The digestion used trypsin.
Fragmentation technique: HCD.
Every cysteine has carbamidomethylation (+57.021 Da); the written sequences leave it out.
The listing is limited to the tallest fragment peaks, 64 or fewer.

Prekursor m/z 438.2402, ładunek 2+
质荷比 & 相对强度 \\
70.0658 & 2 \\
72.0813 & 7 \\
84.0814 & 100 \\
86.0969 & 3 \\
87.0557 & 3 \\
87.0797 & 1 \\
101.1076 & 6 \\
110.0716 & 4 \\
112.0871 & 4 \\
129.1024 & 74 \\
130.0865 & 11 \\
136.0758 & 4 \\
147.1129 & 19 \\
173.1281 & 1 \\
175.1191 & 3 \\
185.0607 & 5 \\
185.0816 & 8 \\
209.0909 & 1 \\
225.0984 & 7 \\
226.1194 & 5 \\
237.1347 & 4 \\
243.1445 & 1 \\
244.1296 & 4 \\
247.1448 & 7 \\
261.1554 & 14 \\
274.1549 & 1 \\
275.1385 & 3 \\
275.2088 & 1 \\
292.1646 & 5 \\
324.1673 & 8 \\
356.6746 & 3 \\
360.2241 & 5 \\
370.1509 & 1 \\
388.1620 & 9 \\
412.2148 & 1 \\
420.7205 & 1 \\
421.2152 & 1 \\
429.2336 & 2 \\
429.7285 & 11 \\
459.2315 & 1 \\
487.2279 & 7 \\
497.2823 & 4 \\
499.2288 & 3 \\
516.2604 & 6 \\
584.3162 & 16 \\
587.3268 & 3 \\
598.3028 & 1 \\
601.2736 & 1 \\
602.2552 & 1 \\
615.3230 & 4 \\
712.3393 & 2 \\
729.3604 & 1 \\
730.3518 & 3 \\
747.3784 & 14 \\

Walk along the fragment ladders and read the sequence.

Charge 2+ and m/z 438.2402 put the neutral mass of the precursor at 874.466 Da.

Here is the y series, read from the C-terminus and starting from water plus a proton (19.018):
y1 147.1129: +128.0951 = K
y2 261.1554: +114.0425 = N
y3 360.2241: +99.0687 = V
y4 497.2823: +137.0582 = H
y5 584.3162: +87.0339 = S
y6 747.3784: +163.0622 = Y
Intact peptide (MH+) less the final y ion: 128.09 = K

The b ions, taken from the N-terminus, build up from a proton (1.007):
b2 292.1646: +291.1573 = a gap consistent with K + Y
b4 516.2604: +224.0958 = a gap consistent with H + S
b5 615.3230: +99.0626 = V
b6 729.3604: +114.0374 = N
Delta (MH+ - H2O - last b): 128.10 = K

The matching sequence is KYSHVNK, which has a calculated mass of 874.466 Da.

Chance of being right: 99%
Marked peaks:
mz,ion
72.0813,imm(V)
84.0814,imm(K-NH3)
87.0557,imm(N)
101.1076,a1
110.0716,imm(H)
129.1024,y1-H2O
130.0865,y1-NH3
136.0758,imm(Y)
147.1129,y1
243.1445,y2-H2O
244.1296,y2-NH3
261.1554,y2
274.1549,b2-H2O
275.1385,b2-NH3
292.1646,b2
324.1673,int(SHV)
356.6746,b6-NH3 2+
360.2241,y3
370.1509,int(YSH-H2O)
388.1620,int(YSH)
429.2336,precursor-H2O 2+
429.7285,precursor-NH3 2+
487.2279,int(YSHV)
497.2823,y4
499.2288,b4-NH3
516.2604,b4
584.3162,y5
587.3268,a5
598.3028,b5-NH3
615.3230,b5
712.3393,b6-NH3
729.3604,b6
730.3518,y6-NH3
747.3784,y6